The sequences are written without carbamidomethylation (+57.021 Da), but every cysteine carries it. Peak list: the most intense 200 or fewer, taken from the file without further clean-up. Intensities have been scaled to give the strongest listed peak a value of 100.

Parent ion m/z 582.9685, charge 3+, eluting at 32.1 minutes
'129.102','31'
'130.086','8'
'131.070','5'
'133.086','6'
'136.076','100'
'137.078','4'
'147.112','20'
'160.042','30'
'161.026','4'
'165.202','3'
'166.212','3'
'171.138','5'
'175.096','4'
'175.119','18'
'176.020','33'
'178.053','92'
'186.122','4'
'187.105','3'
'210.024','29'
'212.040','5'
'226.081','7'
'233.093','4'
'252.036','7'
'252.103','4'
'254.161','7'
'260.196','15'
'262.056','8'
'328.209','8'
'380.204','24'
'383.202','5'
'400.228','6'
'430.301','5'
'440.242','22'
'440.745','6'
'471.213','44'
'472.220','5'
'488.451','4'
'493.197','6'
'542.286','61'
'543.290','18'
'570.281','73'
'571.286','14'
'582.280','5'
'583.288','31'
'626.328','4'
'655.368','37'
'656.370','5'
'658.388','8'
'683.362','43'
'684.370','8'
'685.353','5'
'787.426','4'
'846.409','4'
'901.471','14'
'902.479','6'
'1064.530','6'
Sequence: RGPCVIYNENNGIIK 99%
Modified residues: only the fixed ones | Elemental formula: C75H123N23O23S | Theoretical neutral mass: 1745.8883 Da | Error: -2.6 ppm | Matched intensity: 56% | Species: Xenopus laevis | Precursor neutral mass: 1745.884 Da | Residues the ladder does not order: R1-C4, G12-I13
Assignments:
- imm Y, 136.076
- b5, 570.281
- a5, 542.286
- b4, 471.213
- b6, 683.362
- a6, 655.368
- y1-H2O, 129.102
- y1, 147.112
- a5 M+1, 543.290
- y2, 260.196
- y8, 901.471
- b5 M+1, 571.286
- y6, 658.388
- y1-NH3, 130.086
- b6 M+1, 684.370
- y8 M+1, 902.479
- y9, 1064.530
- b4 M+1, 472.220
- y4, 430.301
- a6 M+1, 656.370
- y7, 787.426
- imm Y M+1, 137.078

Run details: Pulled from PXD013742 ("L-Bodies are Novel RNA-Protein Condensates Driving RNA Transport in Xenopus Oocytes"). Origin (species): Xenopus laevis. Sample details: material: oocyte lysate, cross-linked, size-exclusion void-volume fractions; time: stage II oocyte. The digest was prepared with trypsin. These spectra were measured on Q Exactive.